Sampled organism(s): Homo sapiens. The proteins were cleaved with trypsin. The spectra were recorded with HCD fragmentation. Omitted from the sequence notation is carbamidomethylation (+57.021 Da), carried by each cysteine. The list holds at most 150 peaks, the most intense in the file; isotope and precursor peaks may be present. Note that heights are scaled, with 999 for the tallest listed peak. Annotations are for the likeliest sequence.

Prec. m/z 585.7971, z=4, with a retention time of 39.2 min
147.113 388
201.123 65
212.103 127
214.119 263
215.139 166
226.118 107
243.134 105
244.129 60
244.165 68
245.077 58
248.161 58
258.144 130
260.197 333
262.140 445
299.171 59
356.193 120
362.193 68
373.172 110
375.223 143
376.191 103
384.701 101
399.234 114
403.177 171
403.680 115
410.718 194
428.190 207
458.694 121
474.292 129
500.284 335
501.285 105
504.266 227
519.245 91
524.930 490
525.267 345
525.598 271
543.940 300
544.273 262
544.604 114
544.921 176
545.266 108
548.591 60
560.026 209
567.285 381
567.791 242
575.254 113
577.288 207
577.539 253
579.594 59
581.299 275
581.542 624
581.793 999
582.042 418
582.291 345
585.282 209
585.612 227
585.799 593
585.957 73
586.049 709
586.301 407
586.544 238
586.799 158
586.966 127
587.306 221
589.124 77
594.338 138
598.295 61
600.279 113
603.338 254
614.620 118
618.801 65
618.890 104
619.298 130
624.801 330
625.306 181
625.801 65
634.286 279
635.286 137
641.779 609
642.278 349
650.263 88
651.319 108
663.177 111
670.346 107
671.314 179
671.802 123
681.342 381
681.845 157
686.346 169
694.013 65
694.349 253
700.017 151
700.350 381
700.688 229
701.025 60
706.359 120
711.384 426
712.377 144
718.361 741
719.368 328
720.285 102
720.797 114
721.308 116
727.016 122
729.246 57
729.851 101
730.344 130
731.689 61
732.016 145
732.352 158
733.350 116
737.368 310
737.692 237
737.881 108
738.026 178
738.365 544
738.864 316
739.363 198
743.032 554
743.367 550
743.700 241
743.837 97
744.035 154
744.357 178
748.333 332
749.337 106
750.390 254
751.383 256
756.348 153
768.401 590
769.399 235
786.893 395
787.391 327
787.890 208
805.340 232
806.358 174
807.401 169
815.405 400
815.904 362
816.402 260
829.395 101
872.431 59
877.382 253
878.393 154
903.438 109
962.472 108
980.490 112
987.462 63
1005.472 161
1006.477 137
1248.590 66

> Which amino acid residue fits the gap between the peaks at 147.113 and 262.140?
Taking the difference yields 115.027, in agreement with aspartate (D), residue mass 115.027.

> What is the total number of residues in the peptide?
The peptide is 20 residues long.

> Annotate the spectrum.
y(1) = 147.113 | int PN = 212.103 | a(2) = 215.139 | b(2) = 243.134 | y(2)-H2O = 244.129 | int ED = 245.077 | int KE = 258.144 | y(2) = 262.140 | b(5)++ = 299.171 | b(6)++ = 356.193 | y(3)-H2O = 373.172 | b(7)-NH3++ = 376.191 | b(7)++ = 384.701 | b(3) = 399.234 | b(4) = 500.284 | b(4) isotope = 501.285 | y(4) = 504.266 | y(13)+++ = 524.930 | y(18)++++ = 525.267 | y(14)+++ = 543.940 | y(14)+++ isotope = 544.273 | y(14)+++ 2nd isotope = 544.604 | y(9)++ = 567.285 | y(9)++ isotope = 567.791 | precursor-H2O++++ = 581.299 | precursor-NH3++++ = 581.542 | precursor-NH3++++ isotope = 581.793 | precursor-NH3++++ 2nd isotope = 582.042 | precursor-NH3++++ 3rd isotope = 582.291 | precursor++++ = 585.799 | precursor++++ isotope = 586.049 | precursor++++ 2nd isotope = 586.301 | y(5) = 619.298 | y(10)++ = 624.801 | y(10)++ isotope = 625.306 | y(11)++ = 681.342 | y(11)++ isotope = 681.845 | b(6)-NH3 = 694.349 | y(18)+++ = 700.017 | b(6) = 711.384 | y(12)-NH3++ = 729.851 | b(19)+++ = 732.016 | b(19)+++ isotope = 732.352 | y(12)++ = 738.365 | y(12)++ isotope = 738.864 | y(12)++ 2nd isotope = 739.363 | y(19)+++ = 743.032 | y(19)+++ isotope = 743.367 | y(19)+++ 2nd isotope = 743.700 | y(19)+++ 3rd isotope = 744.035 | y(6) = 748.333 | y(6) isotope = 749.337 | b(7)-H2O = 750.390 | b(7)-NH3 = 751.383 | b(7) = 768.401 | b(7) isotope = 769.399 | y(13)++ = 786.893 | y(13)++ isotope = 787.391 | y(13)++ 2nd isotope = 787.890 | y(14)++ = 815.405 | y(14)++ isotope = 815.904 | y(14)++ 2nd isotope = 816.402 | y(15)++ = 872.431 | y(7) = 877.382 | y(7) isotope = 878.393 | b(9)-NH3 = 962.472 | y(8)-H2O = 987.462 | y(8) = 1005.472 | y(8) isotope = 1006.477 | y(10) = 1248.590

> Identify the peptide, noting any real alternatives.
LERTPNGPNIDKKEEDLEDK
Confidence: secure, 99%